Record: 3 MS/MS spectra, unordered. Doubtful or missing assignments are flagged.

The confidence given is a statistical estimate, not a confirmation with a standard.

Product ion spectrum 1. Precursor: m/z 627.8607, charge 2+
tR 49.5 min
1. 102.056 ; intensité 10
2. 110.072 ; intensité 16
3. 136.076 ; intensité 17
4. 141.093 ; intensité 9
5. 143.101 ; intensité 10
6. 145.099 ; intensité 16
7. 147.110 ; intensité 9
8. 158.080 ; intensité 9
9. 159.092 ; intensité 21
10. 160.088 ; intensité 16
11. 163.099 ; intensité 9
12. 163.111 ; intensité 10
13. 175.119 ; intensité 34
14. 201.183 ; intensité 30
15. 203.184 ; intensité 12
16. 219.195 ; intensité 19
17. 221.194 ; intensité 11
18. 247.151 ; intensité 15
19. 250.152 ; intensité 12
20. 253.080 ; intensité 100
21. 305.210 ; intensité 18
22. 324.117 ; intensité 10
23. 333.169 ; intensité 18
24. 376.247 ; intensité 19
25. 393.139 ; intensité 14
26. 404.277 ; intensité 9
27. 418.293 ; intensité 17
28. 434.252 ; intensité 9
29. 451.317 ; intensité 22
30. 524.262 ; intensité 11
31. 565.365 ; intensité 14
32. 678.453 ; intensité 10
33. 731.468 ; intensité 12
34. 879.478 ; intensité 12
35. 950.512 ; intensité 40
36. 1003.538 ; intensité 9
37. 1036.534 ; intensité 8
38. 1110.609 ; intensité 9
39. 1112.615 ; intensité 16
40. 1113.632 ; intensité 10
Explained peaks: 175.119 y1; 159.092 immonium W; 376.247 b1; 136.076 immonium Y; 731.468 b4; 879.478 y6; 524.262 y3; 102.056 immonium E
Assignment: [iTRAQ8plex]-ALLEYWR, 80%

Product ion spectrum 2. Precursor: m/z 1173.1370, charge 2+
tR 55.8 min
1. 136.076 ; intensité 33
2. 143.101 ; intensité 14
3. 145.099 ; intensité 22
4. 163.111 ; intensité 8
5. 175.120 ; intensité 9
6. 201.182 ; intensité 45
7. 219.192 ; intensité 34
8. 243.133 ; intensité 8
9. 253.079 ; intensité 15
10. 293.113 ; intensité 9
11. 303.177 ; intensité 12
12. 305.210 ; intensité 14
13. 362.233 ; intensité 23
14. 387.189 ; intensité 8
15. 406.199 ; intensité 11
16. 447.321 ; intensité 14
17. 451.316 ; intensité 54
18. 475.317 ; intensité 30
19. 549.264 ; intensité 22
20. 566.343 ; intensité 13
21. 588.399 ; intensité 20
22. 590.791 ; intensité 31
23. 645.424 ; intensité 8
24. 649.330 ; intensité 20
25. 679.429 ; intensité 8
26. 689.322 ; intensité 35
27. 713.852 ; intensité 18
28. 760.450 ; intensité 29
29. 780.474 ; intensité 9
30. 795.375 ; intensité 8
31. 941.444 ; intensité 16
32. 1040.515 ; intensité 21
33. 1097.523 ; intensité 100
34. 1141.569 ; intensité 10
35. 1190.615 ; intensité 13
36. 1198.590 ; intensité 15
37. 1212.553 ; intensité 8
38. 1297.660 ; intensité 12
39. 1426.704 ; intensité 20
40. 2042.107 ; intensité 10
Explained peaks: 451.316 y1; 475.317 b2; 760.450 b5; 362.233 b1; 588.399 b3; 305.210 intact tag; 447.321 a2; 1190.615 b9; 566.343 y2; 780.474 y4; 679.429 y3; 645.424 b4
Assignment: [iTRAQ8plex]-GLLGDATEEFVETLDK[iTRAQ8plex], 99%
Cleavages seen: 10 of 15; Taxon: Penaeus vannamei

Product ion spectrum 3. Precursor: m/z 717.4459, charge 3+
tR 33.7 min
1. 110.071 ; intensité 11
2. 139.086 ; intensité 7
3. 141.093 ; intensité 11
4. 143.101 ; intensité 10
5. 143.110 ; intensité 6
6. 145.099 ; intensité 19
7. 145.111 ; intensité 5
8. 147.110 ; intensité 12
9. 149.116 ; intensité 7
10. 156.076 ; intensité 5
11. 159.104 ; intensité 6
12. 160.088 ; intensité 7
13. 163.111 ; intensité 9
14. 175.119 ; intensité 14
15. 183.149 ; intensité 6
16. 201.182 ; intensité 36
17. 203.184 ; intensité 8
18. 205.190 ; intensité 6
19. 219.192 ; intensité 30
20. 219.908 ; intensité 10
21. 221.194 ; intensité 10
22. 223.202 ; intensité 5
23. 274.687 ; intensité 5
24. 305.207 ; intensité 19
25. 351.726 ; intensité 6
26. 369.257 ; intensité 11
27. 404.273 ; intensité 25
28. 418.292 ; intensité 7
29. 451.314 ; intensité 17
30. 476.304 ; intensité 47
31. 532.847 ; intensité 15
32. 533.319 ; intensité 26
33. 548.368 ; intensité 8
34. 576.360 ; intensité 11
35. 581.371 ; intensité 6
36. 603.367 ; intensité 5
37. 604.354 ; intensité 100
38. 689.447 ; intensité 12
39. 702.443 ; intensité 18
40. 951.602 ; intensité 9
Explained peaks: 476.304 b3(2+); 702.443 y4; 451.314 y1; 532.847 b4(2+); 369.257 b1(2+); 951.602 b3; 548.368 y2; 581.371 b5(2+); 351.726 y4(2+); 274.687 y2(2+)
Assignment: [iTRAQ8plex]-K[iTRAQ8plex]VDIPISSPGPK[iTRAQ8plex], 99%
Cleavages seen: 7 of 11; Taxon: Penaeus vannamei

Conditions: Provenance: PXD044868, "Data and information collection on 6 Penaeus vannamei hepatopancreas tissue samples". Organism(s): Penaeus vannamei. The sample: material: hepatopancreas; treatment: white spot syndrome virus infection; time: 12 h post infection. The proteins had been digested by trypsin. The mass spectrometer was Q Exactive HF.